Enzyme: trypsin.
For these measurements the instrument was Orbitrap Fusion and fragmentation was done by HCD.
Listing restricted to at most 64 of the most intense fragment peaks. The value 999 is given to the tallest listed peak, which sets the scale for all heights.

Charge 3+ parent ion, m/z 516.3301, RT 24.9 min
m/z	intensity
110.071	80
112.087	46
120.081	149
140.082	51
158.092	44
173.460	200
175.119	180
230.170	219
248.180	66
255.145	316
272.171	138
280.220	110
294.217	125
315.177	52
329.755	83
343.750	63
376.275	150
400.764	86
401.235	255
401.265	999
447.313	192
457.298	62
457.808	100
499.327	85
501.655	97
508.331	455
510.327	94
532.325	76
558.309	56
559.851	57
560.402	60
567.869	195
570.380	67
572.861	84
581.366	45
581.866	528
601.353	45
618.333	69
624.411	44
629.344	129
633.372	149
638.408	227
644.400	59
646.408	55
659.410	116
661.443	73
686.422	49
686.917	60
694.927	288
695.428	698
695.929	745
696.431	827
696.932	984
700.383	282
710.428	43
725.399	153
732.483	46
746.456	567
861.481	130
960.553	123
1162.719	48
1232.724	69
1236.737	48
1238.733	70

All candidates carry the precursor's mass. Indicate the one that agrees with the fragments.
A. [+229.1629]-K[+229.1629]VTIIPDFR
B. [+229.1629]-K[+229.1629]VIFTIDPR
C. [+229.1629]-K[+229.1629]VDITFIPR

Chosen: C ([+229.1629]-K[+229.1629]VDITFIPR).

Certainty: 99%
Fragment ions: 401.265 [b3^2], 746.456 [y6], 581.866 [b6^2], 508.331 [b5^2], 255.145 [y2-NH3], 638.408 [b7^2], 230.170 [cleaved tag], 175.119 [y1], 633.372 [y5], 120.081 [F immonium], 272.171 [y2], 861.481 [y7], 294.217 [b1^2], 960.553 [y8], 457.808 [b4^2], 510.327 [p-H2O^3], 499.327 [b5-H2O^2], 572.861 [b6-H2O^2], 532.325 [y4], 343.750 [b2^2], 1162.719 [b6], 112.087 [R-NH3 immonium], 158.092 [y1-NH3]